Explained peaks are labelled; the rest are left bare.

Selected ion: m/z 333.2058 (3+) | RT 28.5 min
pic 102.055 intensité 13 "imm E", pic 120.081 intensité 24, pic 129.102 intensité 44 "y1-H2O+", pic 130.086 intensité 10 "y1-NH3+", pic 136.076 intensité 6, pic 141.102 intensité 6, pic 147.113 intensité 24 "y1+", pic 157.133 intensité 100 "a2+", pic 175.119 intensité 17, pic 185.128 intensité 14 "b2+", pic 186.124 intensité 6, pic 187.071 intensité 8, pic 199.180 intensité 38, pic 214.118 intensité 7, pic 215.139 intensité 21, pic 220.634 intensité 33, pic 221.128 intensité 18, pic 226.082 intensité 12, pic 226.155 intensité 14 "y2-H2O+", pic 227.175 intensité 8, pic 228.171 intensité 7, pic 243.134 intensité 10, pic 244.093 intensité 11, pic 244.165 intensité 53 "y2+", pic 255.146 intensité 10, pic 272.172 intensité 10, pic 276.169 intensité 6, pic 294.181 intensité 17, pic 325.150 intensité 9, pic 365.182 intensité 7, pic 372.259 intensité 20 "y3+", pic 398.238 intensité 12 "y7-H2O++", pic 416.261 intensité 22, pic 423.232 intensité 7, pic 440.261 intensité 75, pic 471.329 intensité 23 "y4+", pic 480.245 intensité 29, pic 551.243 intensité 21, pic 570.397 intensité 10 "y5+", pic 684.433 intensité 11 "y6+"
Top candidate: ALENVVKPK
Reliability: 99%
Chemical formula: C45H80N12O13
Monoisotopic mass: 996.5968 Da
Backbone bonds with an ion: 7 of 8
Cleavage: one end was not made by the enzyme
Order taken from the database: A1-L2

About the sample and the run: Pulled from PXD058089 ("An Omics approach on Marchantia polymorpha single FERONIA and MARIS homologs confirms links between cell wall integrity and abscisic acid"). Species of origin: Marchantia polymorpha. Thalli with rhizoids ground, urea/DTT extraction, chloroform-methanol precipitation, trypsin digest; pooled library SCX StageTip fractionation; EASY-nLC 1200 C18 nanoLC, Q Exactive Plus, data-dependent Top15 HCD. Proteins were subjected to digestion with trypsin. Fragment spectra were generated by HCD and measured on Q Exactive Plus.